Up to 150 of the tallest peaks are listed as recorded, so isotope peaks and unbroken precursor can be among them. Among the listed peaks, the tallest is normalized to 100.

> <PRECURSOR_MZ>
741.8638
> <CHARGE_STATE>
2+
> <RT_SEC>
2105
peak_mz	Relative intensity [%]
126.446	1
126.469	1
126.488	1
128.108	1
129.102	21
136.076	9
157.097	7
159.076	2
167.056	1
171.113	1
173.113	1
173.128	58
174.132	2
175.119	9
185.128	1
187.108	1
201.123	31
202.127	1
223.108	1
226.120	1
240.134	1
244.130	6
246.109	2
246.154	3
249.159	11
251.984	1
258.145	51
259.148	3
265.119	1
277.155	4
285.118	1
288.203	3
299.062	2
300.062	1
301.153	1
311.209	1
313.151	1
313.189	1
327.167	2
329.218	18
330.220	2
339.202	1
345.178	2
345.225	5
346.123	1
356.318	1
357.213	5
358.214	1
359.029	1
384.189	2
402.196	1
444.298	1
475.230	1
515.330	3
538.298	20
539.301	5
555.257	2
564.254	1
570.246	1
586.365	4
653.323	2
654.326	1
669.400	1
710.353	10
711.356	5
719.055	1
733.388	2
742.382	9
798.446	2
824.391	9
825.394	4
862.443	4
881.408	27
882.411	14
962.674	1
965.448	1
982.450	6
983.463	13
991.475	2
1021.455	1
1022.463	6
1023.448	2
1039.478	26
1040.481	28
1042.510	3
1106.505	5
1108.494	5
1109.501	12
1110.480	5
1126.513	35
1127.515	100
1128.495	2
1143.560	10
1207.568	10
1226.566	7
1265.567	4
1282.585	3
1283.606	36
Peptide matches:
* SIGVSGTGNGDSYLR, 0.99
PTMs: none
Molecular formula: C61H99N19O24
Calculated mass: 1481.7110 Da
Precursor mass error: +1.4 ppm
Explained intensity: 62%
Neutral mass: 1481.713 Da
Order taken from the database: S1-I2, S12-Y13
Fragment ions: 129.102 = GV-CO internal, 136.076 = immonium Y, 157.097 = GV internal, 159.076 = GT internal, 171.113 = IG internal, 173.128 = a2, 174.132 = a2 isotope, 175.119 = y1, 187.108 = VS internal, 201.123 = b2, 202.127 = b2 isotope, 226.120 = GVS-H2O internal, 240.134 = b3-H2O, 244.130 = GVS internal, 246.109 = SGT internal, 258.145 = b3, 259.148 = b3 isotope, 288.203 = y2, 301.153 = GVSG internal, 329.218 = a4, 330.220 = a4 isotope, 339.202 = b4-H2O, 345.178 = VSGT internal, 357.213 = b4, 358.214 = b4 isotope, 538.298 = y4, 539.301 = y4 isotope, 653.323 = y5, 654.326 = y5 isotope, 710.353 = y6, 711.356 = y6 isotope, 824.391 = y7, 825.394 = y7 isotope, 881.408 = y8, 882.411 = y8 isotope, 982.450 = y9, 1022.463 = y10-NH3, 1039.478 = y10, 1040.481 = y10 isotope, 1108.494 = y11-H2O, 1126.513 = y11, 1207.568 = y12-H2O, 1265.567 = y13-NH3
Looks chimeric with: IYTDEEM(+15.99)AAVVAR/2 at m/z 742.36, with 246.154 = y2, 277.155 = b2, 345.225 = y3, 515.330 = y5, 586.365 = y6, 862.443 = y8

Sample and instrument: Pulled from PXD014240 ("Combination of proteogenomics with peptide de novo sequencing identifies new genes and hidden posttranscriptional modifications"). Derived from Sordaria macrospora. Experimental condition: strain: R19027 (wild type); genotype: wild type; genome: PRJNA391581; material: mycelium; time: 7 days; medium: BMM liquid medium; method: trypsin digestion, pH 8. Protease: trypsin.